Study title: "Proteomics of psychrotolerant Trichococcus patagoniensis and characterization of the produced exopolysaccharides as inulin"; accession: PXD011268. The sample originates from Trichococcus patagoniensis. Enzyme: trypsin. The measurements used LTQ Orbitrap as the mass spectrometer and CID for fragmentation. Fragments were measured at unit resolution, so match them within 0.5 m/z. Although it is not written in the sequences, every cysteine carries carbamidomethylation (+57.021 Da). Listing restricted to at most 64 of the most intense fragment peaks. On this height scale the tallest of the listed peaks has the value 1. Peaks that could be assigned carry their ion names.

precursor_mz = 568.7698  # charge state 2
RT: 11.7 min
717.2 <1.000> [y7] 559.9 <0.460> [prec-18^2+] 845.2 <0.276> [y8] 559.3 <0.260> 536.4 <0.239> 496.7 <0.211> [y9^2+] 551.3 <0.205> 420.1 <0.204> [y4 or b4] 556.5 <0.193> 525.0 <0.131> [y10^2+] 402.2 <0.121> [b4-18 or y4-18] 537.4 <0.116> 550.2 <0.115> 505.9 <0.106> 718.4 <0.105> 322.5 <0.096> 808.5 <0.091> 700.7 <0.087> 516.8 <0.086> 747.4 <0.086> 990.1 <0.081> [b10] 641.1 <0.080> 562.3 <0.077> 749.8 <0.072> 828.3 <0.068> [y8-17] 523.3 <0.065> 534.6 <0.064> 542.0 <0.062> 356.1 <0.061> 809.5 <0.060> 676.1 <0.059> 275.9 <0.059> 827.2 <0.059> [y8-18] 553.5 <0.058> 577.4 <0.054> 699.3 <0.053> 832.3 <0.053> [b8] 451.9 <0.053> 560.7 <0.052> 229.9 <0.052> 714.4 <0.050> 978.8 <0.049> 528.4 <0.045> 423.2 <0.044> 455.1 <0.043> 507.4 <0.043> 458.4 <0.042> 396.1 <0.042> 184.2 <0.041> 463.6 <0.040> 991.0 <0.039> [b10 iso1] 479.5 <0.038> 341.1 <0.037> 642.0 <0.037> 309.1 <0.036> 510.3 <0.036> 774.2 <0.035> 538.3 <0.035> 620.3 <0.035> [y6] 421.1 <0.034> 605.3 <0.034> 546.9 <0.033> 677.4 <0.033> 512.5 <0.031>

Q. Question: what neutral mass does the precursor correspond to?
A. Multiplying (m/z − 1.00728) by 2 gives a neutral mass of 1135.525 Da.

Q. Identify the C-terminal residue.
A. That is lysine (K).

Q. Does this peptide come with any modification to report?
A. Yes. To report: oxidation on M3.

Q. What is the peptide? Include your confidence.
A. SGM[Oxidation]QPSLDSAK (99%)

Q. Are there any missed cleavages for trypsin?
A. None present.